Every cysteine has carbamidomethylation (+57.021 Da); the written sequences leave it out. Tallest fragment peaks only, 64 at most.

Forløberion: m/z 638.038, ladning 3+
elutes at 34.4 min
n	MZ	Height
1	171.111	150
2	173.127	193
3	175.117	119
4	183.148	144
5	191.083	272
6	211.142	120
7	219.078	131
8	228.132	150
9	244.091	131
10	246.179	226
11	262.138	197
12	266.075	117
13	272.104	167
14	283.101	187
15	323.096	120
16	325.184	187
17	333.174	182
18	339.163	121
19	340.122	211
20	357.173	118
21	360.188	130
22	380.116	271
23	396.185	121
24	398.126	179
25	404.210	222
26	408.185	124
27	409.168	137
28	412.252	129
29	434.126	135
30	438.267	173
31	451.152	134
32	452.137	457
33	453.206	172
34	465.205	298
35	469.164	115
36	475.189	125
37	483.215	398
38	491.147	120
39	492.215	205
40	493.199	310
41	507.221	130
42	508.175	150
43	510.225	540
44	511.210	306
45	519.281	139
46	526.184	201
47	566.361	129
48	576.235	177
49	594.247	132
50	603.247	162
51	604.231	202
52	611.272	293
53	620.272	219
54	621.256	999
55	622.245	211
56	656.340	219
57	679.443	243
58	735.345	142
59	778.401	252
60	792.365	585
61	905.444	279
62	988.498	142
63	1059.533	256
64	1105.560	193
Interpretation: KPLNILKSILGSSDAEVK (fairly high)
PTMs: none | Molecular formula: C85H150N22O27 | Intensity explained: 13% | Protein match: Beta sliding clamp (Fjoh_2720, A5FGC6) | Protein positions: 197-214 | Species: Flavobacterium johnsoniae | Residues whose order the peaks leave open: K1-I5, S8-I9, S12-E16, V17-K18
What each peak is: 792.365 [y8], 905.444 [y9], 679.443 [b6], 246.179 [y2], 1105.560 [y11], 735.345 [y7], 566.361 [b5]

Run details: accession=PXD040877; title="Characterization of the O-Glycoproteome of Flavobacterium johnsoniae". Source species: Flavobacterium johnsoniae UW101. Sample conditions: strain: UW101; material: soluble fraction; extract: SDS-PAGE gel bands, trypsin digest. Peptides were produced with trypsin as the protease. The mass spectrometer used for acquisition was Orbitrap Fusion Lumos.